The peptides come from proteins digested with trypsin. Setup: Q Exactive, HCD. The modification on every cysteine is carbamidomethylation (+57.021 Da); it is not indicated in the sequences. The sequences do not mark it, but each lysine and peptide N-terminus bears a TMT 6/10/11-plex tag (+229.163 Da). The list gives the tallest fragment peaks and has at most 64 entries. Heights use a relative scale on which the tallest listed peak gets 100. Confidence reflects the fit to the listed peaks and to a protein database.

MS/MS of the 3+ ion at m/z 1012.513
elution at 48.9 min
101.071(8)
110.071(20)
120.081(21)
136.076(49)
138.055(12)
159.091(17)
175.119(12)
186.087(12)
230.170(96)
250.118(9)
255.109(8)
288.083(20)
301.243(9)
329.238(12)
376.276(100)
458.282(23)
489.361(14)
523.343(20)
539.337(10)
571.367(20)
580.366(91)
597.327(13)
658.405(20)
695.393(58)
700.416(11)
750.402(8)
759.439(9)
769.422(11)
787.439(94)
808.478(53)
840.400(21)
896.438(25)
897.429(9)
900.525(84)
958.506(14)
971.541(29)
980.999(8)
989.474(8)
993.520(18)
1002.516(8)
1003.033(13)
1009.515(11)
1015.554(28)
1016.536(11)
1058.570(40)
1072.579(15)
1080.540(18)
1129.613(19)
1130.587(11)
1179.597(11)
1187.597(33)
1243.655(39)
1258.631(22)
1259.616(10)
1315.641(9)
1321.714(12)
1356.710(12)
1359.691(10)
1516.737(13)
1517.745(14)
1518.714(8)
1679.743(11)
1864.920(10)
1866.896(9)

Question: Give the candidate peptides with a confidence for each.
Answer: VELSEIN[+0.9840]GDAGSNYINASYIDGFK
Probability correct: 99%
Other contenders: n/a

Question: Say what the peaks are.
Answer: {"y1": 376.276, "y2": 523.343, "y3": 580.366, "y4": 695.393, "y5": 808.478, "y6": 971.541, "y7": 1058.570, "y8": 1129.613, "y9": 1243.655, "b1": 329.238, "b2": 458.282, "b3": 571.367, "b4": 658.405, "b5": 787.439, "b6": 900.525, "b7": 1015.554, "b8": 1072.579, "b9": 1187.597, "b10": 1258.631, "b13": 1516.737, "b5-18": 769.422, "a1": 301.243, "internal NA": 186.087, "internal N[+0.9840]GD": 288.083, "imm. F": 120.081, "imm. Y": 136.076, "intact tag": 230.170, "b13 iso1": 1517.745}

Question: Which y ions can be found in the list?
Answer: y1, y2, y3, y4, y5, y6, y7, y8 and y9.

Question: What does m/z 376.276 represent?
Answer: m/z 376.276 is y1: the last residue (K), charge 1+.

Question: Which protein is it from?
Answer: Receptor-type tyrosine-protein phosphatase C (PTPRC, P08575), residues 694 to 717.